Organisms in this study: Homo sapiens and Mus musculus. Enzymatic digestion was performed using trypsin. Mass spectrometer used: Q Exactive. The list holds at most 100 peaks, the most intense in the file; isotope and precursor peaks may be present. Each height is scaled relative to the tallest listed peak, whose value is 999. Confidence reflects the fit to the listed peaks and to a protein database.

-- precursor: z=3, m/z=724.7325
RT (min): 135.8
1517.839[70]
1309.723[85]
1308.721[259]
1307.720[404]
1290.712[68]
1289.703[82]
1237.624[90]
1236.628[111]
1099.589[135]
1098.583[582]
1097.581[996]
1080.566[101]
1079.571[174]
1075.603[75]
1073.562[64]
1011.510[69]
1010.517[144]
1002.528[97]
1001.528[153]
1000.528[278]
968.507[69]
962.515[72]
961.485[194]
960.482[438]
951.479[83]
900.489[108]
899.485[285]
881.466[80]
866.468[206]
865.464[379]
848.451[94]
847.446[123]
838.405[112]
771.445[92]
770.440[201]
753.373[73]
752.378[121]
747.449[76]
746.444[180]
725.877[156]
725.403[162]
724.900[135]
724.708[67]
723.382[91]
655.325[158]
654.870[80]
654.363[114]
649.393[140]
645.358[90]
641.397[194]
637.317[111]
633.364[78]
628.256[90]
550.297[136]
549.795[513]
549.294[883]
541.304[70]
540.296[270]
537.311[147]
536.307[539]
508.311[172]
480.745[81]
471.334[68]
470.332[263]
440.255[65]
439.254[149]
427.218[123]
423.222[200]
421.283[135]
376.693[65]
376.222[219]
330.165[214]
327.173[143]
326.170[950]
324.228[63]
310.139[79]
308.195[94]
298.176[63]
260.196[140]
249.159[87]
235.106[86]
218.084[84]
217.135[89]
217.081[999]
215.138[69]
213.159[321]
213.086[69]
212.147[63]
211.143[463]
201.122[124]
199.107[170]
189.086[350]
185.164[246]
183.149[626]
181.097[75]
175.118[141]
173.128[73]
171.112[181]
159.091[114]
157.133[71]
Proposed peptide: no confident match
Observed mass: 2171.176 Da